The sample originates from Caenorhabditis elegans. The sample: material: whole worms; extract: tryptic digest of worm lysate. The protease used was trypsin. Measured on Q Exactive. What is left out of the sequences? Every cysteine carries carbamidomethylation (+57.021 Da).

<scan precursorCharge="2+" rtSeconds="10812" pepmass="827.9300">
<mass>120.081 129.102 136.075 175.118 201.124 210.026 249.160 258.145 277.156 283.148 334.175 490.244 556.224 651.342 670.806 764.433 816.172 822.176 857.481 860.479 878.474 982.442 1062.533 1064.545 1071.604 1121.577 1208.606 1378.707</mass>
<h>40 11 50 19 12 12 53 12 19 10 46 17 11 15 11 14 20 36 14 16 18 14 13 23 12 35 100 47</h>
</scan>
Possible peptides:
1) IYGLSGWNIESLFR (99%)
Formula: C78H115N19O21; Calculated monoisotopic mass: 1653.8515 Da; Bonds covered: 9 of 13; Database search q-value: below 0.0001; Protein match: Ubiquitin carboxyl-terminal hydrolase 14 (usp-14, Q17361); Taxon: Caenorhabditis elegans; Measured neutral mass: 1653.845 Da
Annotation:
| m/z | ion |
|---|---|
| 1208.606 | y10 |
| 249.160 | a2 |
| 136.075 | immonium Y |
| 1378.707 | y12 |
| 334.175 | b3 |
| 120.081 | immonium F |
| 1121.577 | y9 |
| 1064.545 | y8 |
| 277.156 | b2 |
| 175.118 | y1 |
| 878.474 | y7 |
| 860.479 | y7-H2O |
| 651.342 | y5 |
| 764.433 | y6 |
| 258.145 | int GLS |
| 201.124 | int LS |